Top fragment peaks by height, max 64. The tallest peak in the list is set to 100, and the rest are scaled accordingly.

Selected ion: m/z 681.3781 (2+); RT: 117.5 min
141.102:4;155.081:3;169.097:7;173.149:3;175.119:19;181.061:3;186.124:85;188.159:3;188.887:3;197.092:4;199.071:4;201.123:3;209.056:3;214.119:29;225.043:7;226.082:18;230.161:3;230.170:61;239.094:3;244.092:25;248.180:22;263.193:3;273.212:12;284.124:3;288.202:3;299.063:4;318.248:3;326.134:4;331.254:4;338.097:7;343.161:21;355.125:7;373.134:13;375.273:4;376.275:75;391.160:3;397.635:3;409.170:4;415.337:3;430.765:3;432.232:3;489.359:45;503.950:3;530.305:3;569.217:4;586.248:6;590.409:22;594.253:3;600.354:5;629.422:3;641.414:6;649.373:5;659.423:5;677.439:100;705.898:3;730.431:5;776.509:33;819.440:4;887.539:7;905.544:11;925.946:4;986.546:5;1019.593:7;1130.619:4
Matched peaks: 376.28 is y1 +K[TMT6plex]; 489.36 is y2 +L; 590.41 is y3 +T; 677.44 is y4 +S; 776.51 is y5 +V; 905.54 is y6 +E; 1019.59 is y7 +N; 214.12 is b2 +NV; 343.16 is b3 +E; 586.25 is b5 +NE; 659.42 is y4-H2O; 887.54 is y6-H2O; 1130.62 is y8-H2O; 197.09 is b2-NH3; 326.13 is b3-NH3; 569.22 is b5-NH3; 186.12 is a2; 226.08 is int. EN-H2O; 244.09 is int. EN; 355.13 is int. ENE-H2O; 373.13 is int. ENE; 230.17 is whole tag
Candidates:
1) NVENEVSTLK[TMT6plex], confident
Calculated mass: 1360.7401 Da; Precursor error: +1.1 ppm; Explained intensity: 74%; Cleavages seen: 8 of 9; Protein match: Rho-associated protein kinase 1 (ROCK1, Q13464); Protein's organism: Homo sapiens; Neutral mass: 1360.742 Da

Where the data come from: The analysed material came from Homo sapiens. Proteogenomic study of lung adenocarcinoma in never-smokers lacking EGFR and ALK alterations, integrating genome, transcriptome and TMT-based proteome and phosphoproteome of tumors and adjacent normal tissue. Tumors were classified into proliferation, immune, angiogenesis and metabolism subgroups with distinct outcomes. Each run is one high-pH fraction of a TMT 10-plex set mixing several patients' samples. The peptides come from proteins digested with trypsin. Recorded with HCD fragmentation (instrument: Q Exactive).